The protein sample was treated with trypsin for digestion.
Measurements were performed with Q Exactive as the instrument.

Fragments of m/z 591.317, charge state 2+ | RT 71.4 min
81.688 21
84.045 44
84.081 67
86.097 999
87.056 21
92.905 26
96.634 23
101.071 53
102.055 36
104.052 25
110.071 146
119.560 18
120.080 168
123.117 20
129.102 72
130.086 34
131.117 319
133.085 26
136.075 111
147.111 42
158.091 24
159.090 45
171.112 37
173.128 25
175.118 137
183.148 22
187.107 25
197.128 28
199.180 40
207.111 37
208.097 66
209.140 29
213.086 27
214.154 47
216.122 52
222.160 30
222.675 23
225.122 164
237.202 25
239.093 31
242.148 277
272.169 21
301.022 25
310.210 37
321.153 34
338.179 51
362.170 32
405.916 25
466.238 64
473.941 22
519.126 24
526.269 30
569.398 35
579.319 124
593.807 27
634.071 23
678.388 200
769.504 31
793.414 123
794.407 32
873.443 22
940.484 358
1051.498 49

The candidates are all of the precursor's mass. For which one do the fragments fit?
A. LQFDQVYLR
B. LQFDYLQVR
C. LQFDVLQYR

Choice C (LQFDVLQYR).

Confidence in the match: 0.99
What each peak is:
- imm. Q-17, 84.045
- imm. L/I, 86.097
- imm. Q, 101.071
- imm. F, 120.080
- imm. Y, 136.075
- y(1)-17, 158.091
- y(1), 175.118
- a(2), 214.154
- b(2)-17, 225.122
- b(2), 242.148
- y(2)-17, 321.153
- y(2), 338.179
- int. FDV, 362.170
- y(3), 466.238
- y(4), 579.319
- y(5), 678.388
- y(6), 793.414
- y(7), 940.484